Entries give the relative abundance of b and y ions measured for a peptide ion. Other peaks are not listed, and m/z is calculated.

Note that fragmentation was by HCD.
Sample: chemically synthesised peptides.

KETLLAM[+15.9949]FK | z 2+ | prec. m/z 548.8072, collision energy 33
147.113; 45 <y1>
258.145; 38 <b2>
294.181; 45 <y2>
359.193; 9 <b3>
441.217; 42 <y3>
472.277; 11 <b4>
512.254; 70 <y4>
585.361; 11 <b5>
625.338; 56 <y5>
656.398; 16 <b6>
738.422; 36 <y6>
803.433; 7 <b7>
839.470; 100 <y7>
950.502; 20 <b8>
968.512; 64 <y8>

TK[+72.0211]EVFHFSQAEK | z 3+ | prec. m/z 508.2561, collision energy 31
147.113; 100 <y1>
265.645; 1 <b4^2+>
276.155; 22 <y2>
302.171; 68 <b2>
347.193; 22 <y3>
407.708; 13 <b6^2+>
423.709; 36 <y7^2+>
431.214; 29 <b3>
475.251; 13 <y4>
481.243; 2 <b7^2+>
497.243; 41 <y8^2+>
524.759; 11 <b8^2+>
530.282; 23 <b4>
546.777; 15 <y9^2+>
562.283; 44 <y5>
588.788; 5 <b9^2+>
611.299; 74 <y10^2+>
677.350; 6 <b5>
709.352; 80 <y6>
711.357; 40 <y11^2+>
814.409; 7 <b6>
846.410; 28 <y7>
961.478; 1 <b7>
993.479; 16 <y8>
1048.510; 4 <b8>
1092.547; 6 <y9>
1176.568; 1 <b9>
1221.590; 1 <y10>
1247.605; 1 <b10>

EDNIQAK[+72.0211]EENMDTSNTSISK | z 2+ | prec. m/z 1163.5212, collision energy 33
234.145; 72 <y2>
245.077; 46 <b2>
359.120; 100 <b3>
434.261; 40 <y4>
736.384; 63 <y7>
837.431; 56 <y8>
952.458; 58 <y9>
1197.542; 54 <y11>
1455.627; 46 <y13>

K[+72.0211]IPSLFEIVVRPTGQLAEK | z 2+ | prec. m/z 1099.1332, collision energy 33
147.113; 26 <y1>
276.155; 22 <y2>
314.207; 38 <b2>
347.193; 17 <y3>
843.457; 24 <y8>
942.533; 100 <y17^2+>
999.558; 31 <y9>
1098.627; 36 <y10>
1099.640; 42 <b9>
1197.695; 57 <y11>
1198.708; 40 <b10>
1310.779; 45 <y12>
1439.822; 54 <y13>
1586.890; 54 <y14>
1609.931; 11 <b14>
1884.059; 86 <y17>

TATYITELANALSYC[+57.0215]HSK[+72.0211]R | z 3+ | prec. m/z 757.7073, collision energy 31
173.092; 90 <b2>
175.119; 27 <y1>
274.140; 49 <b3>
375.235; 38 <y2>
437.203; 41 <b4>
461.714; 23 <y6^2+>
462.267; 100 <y3>
599.326; 10 <y4>
689.830; 13 <y11^2+>
922.420; 4 <y6>
1049.001; 11 <b18^2+>
1078.542; 6 <b10>

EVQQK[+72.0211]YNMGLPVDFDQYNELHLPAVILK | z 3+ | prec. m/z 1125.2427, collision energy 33
147.113; 27 <y1>
229.118; 9 <b2>
260.197; 31 <y2>
357.177; 23 <b3>
373.281; 23 <y3>
472.349; 7 <y4>
485.235; 13 <b4>
543.386; 4 <y5>
640.439; 100 <y6>
685.352; 21 <b5>
705.411; 3 <y12^2+>
753.523; 25 <y7>
769.440; 3 <y13^2+>
861.414; 4 <b14^2+>
890.582; 27 <y8>
900.488; 6 <y15^2+>
958.002; 9 <y16^2+>
962.458; 3 <b7>
1003.666; 13 <y9>
1007.536; 2 <y17^2+>
1056.062; 42 <y18^2+>
1093.498; 4 <b8>
1112.604; 7 <y19^2+>
1132.709; 8 <y10>
1141.115; 6 <y20^2+>
1206.635; 4 <y21^2+>
1246.752; 17 <y11>
1263.657; 2 <y22^2+>
1345.188; 2 <y23^2+>
1409.815; 10 <y12>
1537.874; 8 <y13>
1652.901; 9 <y14>
1799.969; 5 <y15>
1914.996; 6 <y16>

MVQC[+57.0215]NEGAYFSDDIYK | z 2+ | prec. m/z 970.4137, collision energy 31
147.113; 50 <y1>
231.116; 37 <b2>
310.176; 100 <y2>
359.175; 78 <b3>
423.260; 32 <y3>
519.205; 11 <b4>
538.287; 11 <y4>
653.314; 18 <y5>
740.346; 75 <y6>
762.291; 6 <b6>
791.330; 1 <y13^2+>
887.415; 59 <y7>
890.349; 6 <b8>
1050.478; 33 <y8>
1053.413; 3 <b9>
1121.515; 9 <y9>
1178.536; 50 <y10>
1307.579; 5 <y11>

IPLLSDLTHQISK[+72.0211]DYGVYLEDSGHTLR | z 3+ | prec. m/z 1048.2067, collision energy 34
175.119; 32 <y1>
211.144; 64 <b2>
288.203; 13 <y2>
324.228; 43 <b3>
335.685; 4 <y6^2+>
389.251; 12 <y3>
437.312; 11 <b4>
526.310; 7 <y4>
559.814; 14 <b10^2+>
583.331; 6 <y5>
595.794; 11 <y10^2+>
639.371; 8 <b6>
670.363; 58 <y6>
785.390; 37 <y7>
817.443; 26 <b14^2+>
914.433; 62 <y8>
927.486; 6 <b16^2+>
1027.517; 61 <y9>
1118.620; 20 <b10>
1190.580; 100 <y10>
1231.704; 14 <b11>
1289.648; 15 <y11>
1318.737; 7 <b12>
1346.670; 52 <y12>
1353.654; 5 <y23^2+>
1509.733; 18 <y13>
1515.264; 5 <y26^2+>
1624.760; 15 <y14>
1633.880; 5 <b14>
1911.908; 7 <y16>

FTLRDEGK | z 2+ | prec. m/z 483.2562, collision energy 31
147.113; 81 <y1>
204.134; 100 <y2>
249.123; 16 <b2>
333.177; 44 <y3>
381.693; 1 <b6^2+>
409.722; 36 <y7^2+>
518.309; 5 <b4>
604.305; 10 <y5>
633.336; 64 <b5>
717.389; 60 <y6>
762.378; 63 <b6>
818.437; 56 <y7>
819.400; 59 <b7>